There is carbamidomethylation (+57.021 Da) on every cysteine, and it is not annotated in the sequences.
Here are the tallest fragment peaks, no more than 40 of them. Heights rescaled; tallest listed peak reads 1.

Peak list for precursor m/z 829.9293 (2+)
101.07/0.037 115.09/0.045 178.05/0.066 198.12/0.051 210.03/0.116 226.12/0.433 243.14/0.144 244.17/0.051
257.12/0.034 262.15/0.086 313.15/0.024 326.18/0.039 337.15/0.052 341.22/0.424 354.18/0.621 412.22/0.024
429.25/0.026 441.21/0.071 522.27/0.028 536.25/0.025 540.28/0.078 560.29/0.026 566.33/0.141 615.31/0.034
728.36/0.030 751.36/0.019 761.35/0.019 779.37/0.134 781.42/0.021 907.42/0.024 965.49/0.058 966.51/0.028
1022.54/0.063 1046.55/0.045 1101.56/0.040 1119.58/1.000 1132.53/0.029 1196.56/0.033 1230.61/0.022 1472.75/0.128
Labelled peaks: [(244.17, "y2"), (341.22, "y3"), (566.33, "y5"), (781.42, "y8"), (965.49, "y10"), (1022.54, "y11"), (1119.58, "y12"), (560.29, "y12^2"), (1472.75, "y15"), (412.22, "b4"), (540.28, "b5"), (1101.56, "y12-H2O"), (1230.61, "y13-NH3"), (615.31, "y13-H2O^2"), (728.36, "y15-NH3^2"), (522.27, "b5-H2O"), (198.12, "int. PQ-CO"), (226.12, "int. PQ"), (257.12, "int. QQ"), (313.15, "int. SPQ"), (354.18, "int. PQQ"), (441.21, "int. SPQQ"), (101.07, "immonium Q")]
ID: VSPQQPGPSGSAPQPPK
Chance of being right: 99%
Elemental formula: C72H115N21O24
Monoisotopic mass: 1657.8424 Da
Precursor mass error: +1.0 ppm
Explained intensity: 79%
Backbone bonds with an ion: 9 of 16
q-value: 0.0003
From protein: Axonemal dynein light intermediate polypeptide 1 (DNALI1, O14645)
Residues: 33-49
Observed mass: 1657.844 Da
Stretches of unproven order: V1-S2, P3-Q4, P8-S9, G10-A12, P13-Q14, P16-K17

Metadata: Cleaved with trypsin. Run on Orbitrap Fusion. Peaks come from MaxQuant's processed lists, in which most multiply charged fragments are given as 1+.